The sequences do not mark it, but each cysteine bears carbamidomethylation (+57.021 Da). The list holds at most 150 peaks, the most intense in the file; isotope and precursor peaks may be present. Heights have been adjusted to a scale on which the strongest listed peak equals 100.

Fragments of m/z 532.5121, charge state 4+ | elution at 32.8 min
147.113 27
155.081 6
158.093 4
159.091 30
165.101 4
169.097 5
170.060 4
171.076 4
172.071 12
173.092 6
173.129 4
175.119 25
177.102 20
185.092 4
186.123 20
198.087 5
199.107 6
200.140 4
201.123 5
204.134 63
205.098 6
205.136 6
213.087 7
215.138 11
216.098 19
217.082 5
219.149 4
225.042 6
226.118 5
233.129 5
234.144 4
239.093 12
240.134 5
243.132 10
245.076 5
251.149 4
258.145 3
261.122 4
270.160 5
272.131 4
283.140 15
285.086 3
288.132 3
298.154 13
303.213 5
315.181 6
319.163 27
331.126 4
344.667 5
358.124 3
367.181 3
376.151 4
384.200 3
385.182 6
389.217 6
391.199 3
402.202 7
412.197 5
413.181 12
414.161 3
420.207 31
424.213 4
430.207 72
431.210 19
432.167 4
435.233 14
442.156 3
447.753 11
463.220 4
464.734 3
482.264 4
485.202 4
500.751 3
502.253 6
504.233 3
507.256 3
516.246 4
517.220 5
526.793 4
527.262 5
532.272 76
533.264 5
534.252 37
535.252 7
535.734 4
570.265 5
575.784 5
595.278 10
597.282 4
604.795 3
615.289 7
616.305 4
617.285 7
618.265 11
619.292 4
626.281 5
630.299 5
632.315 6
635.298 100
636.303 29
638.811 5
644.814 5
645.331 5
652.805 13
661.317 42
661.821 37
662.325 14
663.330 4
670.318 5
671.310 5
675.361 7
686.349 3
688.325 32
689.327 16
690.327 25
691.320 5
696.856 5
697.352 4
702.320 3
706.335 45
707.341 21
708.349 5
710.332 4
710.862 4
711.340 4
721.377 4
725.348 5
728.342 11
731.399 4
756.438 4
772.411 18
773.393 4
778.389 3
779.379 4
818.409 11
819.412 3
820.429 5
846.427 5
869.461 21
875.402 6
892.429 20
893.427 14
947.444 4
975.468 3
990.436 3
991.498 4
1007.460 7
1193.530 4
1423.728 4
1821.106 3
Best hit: KWDPYKQGFGNVATNTDGK via the M+1 peak
How sure: 90%
Alternative assignments: n/a
Chemical formula: C95H140N26O30; Theoretical neutral mass: 2125.0229 Da; Matched intensity: 61%; Backbone bonds with an ion: 15 of 18; From protein: Fibrinogen beta chain (FGB, P02675); Position in protein: 295-313; Organism: Homo sapiens; Neutral mass: 2126.019 Da (M+1 peak); Residues whose order the peaks leave open: K1-W2, Q7-G8, G10-N11
Fragment annotation: 147.113: y1; 204.134: y2; 319.163: y3; 420.207: y4; 534.252: y5; 635.298: y6; 706.335: y7; 315.181: b2; 158.093: b2 2+; 430.207: b3; 527.262: b4; 690.327: b5; 818.409: b6; 502.253: b8 2+; 575.784: b9 2+; 661.317: b11 2+; 710.862: b12 2+; 186.123: y2-H2O; 402.202: y4-H2O; 516.246: y5-H2O; 517.220: y5-NH3; 617.285: y6-H2O; 618.265: y6-NH3; 688.325: y7-H2O; 344.667: y7-H2O 2+; 298.154: b2-NH3; 412.197: b3-H2O; 413.181: b3-NH3; 464.734: b7-H2O 2+; 652.805: b11-NH3 2+; 662.325: a5; 155.081: int(AT-H2O); 172.071: int(GN); 173.092: int(AT); 177.102: int(GF-CO); 185.092: int(DP-CO); 198.087: int(TN-H2O); 205.098: int(GF); 213.087: int(DP); 216.098: int(TN); 217.082: int(TD); 233.129: int(PY-CO); 261.122: int(PY); 331.126: int(NTD); 376.151: int(DPY); 389.217: int(PYK); 159.091: immonium W; 205.136: y2 13C; 431.210: b3 13C; 535.252: y5 13C; 636.303: y6 13C; 661.821: b11 2+ 13C; 663.330: a5 13C; 689.327: y7-H2O 13C; 707.341: y7 13C; 708.349: y7 13C2; 819.412: b6 13C

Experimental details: The origin of the sample is Homo sapiens. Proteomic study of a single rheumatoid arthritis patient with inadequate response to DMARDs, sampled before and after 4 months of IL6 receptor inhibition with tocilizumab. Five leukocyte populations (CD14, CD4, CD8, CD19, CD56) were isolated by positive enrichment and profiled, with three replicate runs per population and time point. Sample details: clinical group: rheumatoid arthritis; material: CD4+ T cells; treatment: tocilizumab; time: 4 months; method: LC-MS/MS Q Exactive. Cleaved with trypsin. Fragmentation | HCD.